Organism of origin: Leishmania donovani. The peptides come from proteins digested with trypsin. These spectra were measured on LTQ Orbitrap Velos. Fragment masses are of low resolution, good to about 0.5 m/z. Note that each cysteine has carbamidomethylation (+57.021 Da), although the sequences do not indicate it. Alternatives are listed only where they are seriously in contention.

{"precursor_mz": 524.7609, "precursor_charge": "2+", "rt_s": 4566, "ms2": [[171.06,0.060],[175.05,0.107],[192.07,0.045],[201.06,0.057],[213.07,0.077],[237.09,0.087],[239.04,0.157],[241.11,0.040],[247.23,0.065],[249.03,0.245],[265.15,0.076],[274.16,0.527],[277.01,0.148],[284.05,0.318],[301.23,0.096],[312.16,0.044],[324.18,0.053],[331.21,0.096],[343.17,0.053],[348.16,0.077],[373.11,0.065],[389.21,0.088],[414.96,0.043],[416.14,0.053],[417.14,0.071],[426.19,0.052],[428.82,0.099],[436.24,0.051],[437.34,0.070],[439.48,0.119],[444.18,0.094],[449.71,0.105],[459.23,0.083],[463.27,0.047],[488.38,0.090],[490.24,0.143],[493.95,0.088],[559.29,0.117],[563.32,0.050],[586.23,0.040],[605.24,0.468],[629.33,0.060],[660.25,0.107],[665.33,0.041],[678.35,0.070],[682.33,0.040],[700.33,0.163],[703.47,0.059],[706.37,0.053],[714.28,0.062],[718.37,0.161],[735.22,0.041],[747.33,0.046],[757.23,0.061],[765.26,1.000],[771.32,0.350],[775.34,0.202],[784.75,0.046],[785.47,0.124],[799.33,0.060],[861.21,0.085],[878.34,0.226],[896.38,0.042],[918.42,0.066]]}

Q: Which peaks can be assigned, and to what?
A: 171.06 -> b2 | 175.05 -> y1 | 274.16 -> y2 | 284.05 -> b3 | 389.21 -> y3 | 416.14 -> a4 | 426.19 -> b4-H2O | 444.18 -> b4 | 490.24 -> y4 | 559.29 -> b5 | 605.24 -> y5 | 660.25 -> b6 | 757.23 -> b7-H2O | 765.26 -> y6 | 775.34 -> b7 | 878.34 -> y7

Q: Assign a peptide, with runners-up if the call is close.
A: GLLCDTDVR
Certainty: very high